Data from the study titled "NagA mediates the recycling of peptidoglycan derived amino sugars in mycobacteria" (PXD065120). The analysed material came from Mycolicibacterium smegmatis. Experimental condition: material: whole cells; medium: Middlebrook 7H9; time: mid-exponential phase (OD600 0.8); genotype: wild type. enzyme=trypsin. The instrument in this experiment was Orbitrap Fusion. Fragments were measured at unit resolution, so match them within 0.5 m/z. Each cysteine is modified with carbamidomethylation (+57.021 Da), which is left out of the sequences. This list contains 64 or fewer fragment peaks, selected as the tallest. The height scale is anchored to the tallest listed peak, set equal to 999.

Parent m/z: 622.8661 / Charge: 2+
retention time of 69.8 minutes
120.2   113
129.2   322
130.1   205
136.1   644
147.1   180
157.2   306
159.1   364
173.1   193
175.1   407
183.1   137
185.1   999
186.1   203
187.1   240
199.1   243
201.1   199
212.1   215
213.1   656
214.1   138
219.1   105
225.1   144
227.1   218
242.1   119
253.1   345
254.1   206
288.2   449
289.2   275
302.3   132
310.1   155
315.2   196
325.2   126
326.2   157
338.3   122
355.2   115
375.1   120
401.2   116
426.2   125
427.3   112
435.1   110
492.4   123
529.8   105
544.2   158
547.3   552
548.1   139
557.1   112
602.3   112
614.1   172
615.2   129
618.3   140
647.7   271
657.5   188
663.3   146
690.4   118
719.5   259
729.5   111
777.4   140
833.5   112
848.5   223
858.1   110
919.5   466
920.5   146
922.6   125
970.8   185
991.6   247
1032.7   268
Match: VLLAETAPFGVK (99%)
Elemental formula: C59H97N13O16
Precursor mass error: +0.0 ppm
Protein: Short-chain dehydrogenase/reductase SDR (MSMEI_3216, I7GAX5)
Residues: 165-176
Stretches of unproven order: V1-L2, P8-V11
Peak labels: Imm-F at 120.2, y1-H2O at 129.2, y1 at 147.1, a2 at 185.1, b2 at 213.1, b3 at 326.2, y5 at 547.3, y5 isotope at 548.1, prec-H2O(2+) at 614.1, y6 at 618.3, y7 at 719.5, b8-H2O at 777.4, y8 at 848.5, y9 at 919.5, y9 isotope at 920.5, y10 at 1032.7